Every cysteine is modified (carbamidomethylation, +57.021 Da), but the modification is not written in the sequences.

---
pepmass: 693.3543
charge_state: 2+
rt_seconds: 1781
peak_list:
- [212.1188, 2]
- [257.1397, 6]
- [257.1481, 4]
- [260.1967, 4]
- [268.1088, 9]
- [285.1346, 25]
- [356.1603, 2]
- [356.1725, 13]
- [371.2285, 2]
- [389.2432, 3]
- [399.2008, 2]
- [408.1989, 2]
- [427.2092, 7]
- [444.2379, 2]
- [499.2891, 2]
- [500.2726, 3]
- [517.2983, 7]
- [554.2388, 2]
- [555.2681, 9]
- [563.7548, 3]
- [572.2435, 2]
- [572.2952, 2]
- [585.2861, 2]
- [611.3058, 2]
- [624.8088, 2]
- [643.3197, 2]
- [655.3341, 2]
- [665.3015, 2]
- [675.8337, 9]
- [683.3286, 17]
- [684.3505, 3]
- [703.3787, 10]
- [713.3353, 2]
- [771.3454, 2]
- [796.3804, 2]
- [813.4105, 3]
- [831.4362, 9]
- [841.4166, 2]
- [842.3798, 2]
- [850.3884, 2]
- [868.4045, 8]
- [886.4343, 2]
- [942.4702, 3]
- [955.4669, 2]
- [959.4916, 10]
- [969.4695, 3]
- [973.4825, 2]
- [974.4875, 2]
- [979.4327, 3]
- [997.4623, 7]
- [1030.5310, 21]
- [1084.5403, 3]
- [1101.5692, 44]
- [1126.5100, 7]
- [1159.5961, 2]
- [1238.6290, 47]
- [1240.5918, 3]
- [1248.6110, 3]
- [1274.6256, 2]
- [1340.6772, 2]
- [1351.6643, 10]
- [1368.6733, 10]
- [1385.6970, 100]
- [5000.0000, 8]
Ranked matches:
1. FHAAQQWQELK | almost certain, 99%
PTMs: none; Chemical formula: C64H92N18O17; Precursor error: +3.8 ppm; Backbone bonds with an ion: 9 of 10; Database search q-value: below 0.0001
Identified fragments: 1385.6970: p, 1238.6290: y10, 1101.5692: y9, 285.1346: b2, 1030.5310: y8, 683.3286: b6, 356.1725: b3, 959.4916: y7, 703.3787: y5, 555.2681: b5, 831.4362: y6, 1126.5100: b9, 517.2983: y4, 997.4623: b8, 427.2092: b4, 257.1397: a2, 260.1967: y2, 942.4702: y7-NH3, 500.2726: y4-NH3, 389.2432: y3, 684.3505: p-H2O++, 969.4695: a8, 563.7548: b9++, 1084.5403: y9-NH3, 655.3341: a6, 371.2285: y3-H2O, 499.2891: y4-H2O, 399.2008: int AAQQ, 408.1989: int HAAQ, 572.2435: int QWQE

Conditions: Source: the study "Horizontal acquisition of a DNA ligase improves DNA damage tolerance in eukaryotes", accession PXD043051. The analysed material came from Adineta vaga. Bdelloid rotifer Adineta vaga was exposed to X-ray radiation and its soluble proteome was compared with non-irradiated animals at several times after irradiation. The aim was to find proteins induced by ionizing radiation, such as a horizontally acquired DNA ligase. Recorded for this sample: material: whole animal soluble protein extract. The enzyme used for digestion was trypsin. Source instrument: timsTOF Pro.